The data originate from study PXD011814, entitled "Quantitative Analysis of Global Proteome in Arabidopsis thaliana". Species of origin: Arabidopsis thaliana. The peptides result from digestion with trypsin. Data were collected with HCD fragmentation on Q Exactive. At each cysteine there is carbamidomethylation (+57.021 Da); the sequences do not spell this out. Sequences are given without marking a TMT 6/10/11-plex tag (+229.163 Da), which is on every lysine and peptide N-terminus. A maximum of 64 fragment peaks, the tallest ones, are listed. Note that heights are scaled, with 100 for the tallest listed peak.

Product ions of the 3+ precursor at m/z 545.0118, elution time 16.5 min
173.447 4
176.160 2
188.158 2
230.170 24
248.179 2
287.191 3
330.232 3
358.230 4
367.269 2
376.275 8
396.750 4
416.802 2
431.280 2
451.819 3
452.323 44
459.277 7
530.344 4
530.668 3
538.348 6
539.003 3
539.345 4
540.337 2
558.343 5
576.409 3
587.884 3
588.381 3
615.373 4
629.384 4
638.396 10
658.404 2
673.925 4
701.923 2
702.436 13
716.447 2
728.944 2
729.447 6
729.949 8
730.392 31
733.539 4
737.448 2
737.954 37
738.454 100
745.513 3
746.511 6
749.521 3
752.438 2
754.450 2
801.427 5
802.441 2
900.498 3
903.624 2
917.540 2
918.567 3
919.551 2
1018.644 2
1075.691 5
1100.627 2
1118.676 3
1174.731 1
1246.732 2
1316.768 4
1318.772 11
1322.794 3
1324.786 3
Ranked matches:
1) GATVGDAVKK [99%]
Modified residues: only the fixed ones
Theoretical neutral mass: 1632.0179 Da
Error: -2.6 ppm
Explained intensity: 43%
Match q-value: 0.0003
Protein: Mitochondrial phosphate carrier protein 3, mitochondrial (MPT3, Q9FMU6)
Species: Arabidopsis thaliana
Identified fragments: whole tag 230.170; b1+ 287.191; a2+ 330.232; b2+ 358.230; y2++ 367.269; y1+ 376.275; y3++ 416.802; a3+ 431.280; y4++ 452.323; b3+ 459.277; y6++ 538.348; precursor-H2O+++ 539.003; precursor-NH3+++ 539.345; b4-H2O+ 540.337; b4+ 558.343; y7++ 587.884; y7++ 13C 588.381; b5+ 615.373; b9++ 629.384; y8++ 638.396; y9++ 673.925; b6+ 730.392; y2+ 733.539; b7+ 801.427; b8+ 900.498; y4+ 903.624; y6+ 1075.691